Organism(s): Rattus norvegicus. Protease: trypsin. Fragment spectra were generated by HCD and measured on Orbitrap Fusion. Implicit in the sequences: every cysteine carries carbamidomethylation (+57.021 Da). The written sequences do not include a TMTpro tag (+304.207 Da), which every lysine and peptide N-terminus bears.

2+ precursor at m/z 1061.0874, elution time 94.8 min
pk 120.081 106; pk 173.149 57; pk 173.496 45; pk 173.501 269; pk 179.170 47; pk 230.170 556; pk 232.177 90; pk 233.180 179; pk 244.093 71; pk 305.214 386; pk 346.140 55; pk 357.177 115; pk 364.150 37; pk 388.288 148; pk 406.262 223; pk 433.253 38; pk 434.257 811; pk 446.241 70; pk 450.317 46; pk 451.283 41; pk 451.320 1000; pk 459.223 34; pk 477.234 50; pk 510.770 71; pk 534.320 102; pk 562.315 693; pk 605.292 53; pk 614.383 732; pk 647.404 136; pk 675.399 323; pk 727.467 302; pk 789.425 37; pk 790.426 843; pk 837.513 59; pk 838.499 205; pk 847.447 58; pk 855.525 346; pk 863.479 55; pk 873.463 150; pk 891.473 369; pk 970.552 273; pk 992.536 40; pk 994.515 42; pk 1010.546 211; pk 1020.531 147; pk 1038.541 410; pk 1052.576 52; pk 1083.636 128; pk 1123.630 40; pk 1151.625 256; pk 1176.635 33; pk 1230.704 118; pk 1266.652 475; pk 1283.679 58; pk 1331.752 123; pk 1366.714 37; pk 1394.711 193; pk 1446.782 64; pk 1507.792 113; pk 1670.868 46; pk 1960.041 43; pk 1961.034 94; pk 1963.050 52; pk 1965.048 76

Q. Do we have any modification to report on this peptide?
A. No, none to report.

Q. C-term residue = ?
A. Lysine (K)

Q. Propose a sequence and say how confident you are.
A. EQLDTFIDQLYK
Estimated confidence: confident, 99%
Alternative assignments: none close

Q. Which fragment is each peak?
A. 120.081 is imm(F); 244.093 is int. DQ; 305.214 is tag ion; 346.140 is int. DTF-H2O; 357.177 is int. QLD; 364.150 is int. DTF; 406.262 is a1; 434.257 is b1; 451.320 is y1; 477.234 is int. LDTF; 534.320 is a2; 562.315 is b2; 614.383 is y2; 647.404 is a3; 675.399 is b3; 727.467 is y3; 790.426 is b4; 837.513 is y4-H2O; 838.499 is y4-NH3; 855.525 is y4; 863.479 is a5; 873.463 is b5-H2O; 891.473 is b5; 970.552 is y5; 1010.546 is a6; 1020.531 is b6-H2O; 1038.541 is b6; 1052.576 is precursor-NH3++; 1083.636 is y6; 1123.630 is a7; 1151.625 is b7; 1230.704 is y7; 1266.652 is b8; 1331.752 is y8; 1366.714 is a9; 1394.711 is b9; 1446.782 is y9; 1507.792 is b10; 1670.868 is b11

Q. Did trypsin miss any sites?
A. No.

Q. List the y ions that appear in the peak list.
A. y1, y2, y3, y4, y5, y6, y7, y8 and y9.